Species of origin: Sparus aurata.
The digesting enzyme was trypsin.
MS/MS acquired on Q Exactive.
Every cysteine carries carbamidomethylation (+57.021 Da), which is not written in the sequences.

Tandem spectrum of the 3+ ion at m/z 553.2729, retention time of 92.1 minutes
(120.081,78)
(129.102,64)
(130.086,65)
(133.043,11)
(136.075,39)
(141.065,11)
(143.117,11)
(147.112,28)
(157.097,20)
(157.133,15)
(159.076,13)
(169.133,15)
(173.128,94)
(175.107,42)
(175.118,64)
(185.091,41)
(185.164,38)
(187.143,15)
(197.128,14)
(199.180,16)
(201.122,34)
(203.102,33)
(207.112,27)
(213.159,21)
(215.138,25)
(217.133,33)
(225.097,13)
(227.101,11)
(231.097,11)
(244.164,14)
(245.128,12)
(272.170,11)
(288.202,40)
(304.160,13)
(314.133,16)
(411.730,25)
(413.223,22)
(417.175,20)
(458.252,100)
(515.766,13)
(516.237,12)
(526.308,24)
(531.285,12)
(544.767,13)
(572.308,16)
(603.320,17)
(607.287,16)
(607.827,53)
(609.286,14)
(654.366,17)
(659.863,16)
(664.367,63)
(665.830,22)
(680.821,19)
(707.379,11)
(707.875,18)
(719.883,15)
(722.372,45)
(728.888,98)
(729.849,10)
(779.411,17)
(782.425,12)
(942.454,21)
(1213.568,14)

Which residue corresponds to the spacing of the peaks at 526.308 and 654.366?
Observed difference: 128.058. Matching residue: glutamine (Q). Residue mass: 128.059.

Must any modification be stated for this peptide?
Modifications to report: none.

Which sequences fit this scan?
SLPFGDVCQQLTHR
Match probability: 0.99

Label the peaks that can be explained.
y1 (175.118); y3 (413.223); y4 (526.308); y5 (654.366); y6 (782.425); y7 (942.454); y10 (1213.568); y10++ (607.287); y11++ (680.821); b2 (201.122); a2 (173.128); PFGD internal (417.175); imm. F (120.081); imm. C(cam) (133.043)